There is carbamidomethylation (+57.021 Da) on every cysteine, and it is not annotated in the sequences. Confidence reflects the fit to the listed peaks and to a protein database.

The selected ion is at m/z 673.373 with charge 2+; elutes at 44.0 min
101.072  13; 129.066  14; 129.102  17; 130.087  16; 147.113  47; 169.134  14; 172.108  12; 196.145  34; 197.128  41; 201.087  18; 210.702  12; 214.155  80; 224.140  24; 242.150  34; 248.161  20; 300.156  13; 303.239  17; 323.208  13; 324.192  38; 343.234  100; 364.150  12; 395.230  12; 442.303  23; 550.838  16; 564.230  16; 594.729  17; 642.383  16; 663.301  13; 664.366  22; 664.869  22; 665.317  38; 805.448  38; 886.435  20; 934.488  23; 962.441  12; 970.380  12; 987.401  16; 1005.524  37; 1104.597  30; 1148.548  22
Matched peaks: 147.11 [y1+], 343.23 [y3+], 442.30 [y4+], 642.38 [y6+], 805.45 [y7+], 934.49 [y8+], 1005.52 [y9+], 1104.60 [y10+], 242.15 [b2+], 129.10 [y1-H2O+], 130.09 [y1-NH3+], 224.14 [b2-H2O+], 323.21 [b3-H2O+], 324.19 [b3-NH3+], 395.23 [b4-NH3+], 886.44 [b8-H2O+], 101.07 [a1+], 214.16 [a2+], 664.37 [p-H2O++], 169.13 [VP-CO internal], 197.13 [VP internal], 201.09 [AE internal], 300.16 [VAE internal], 364.15 [AEY internal], 664.87 [p-H2O++ isotope]
Candidates, best first:
  QIVAEYAEVPVK, 0.99
PTMs: none | Formula: C62H100N14O19 | Calculated mass: 1344.7289 Da | Matched intensity: 73% | Protein: ATP-dependent zinc metalloprotease FtsH 2 (ftsH2, Q55700) | Residues: 609-620 | Measured neutral mass: 1344.731 Da | Order taken from the database: Q1-I2, A7-E8, P10-V11

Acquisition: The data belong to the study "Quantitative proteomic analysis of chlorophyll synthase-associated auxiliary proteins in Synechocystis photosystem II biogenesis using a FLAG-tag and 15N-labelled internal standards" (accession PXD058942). Sample source (organism): Synechocystis sp. PCC 6803. The digest was prepared with trypsin. The data come from Q Exactive HF.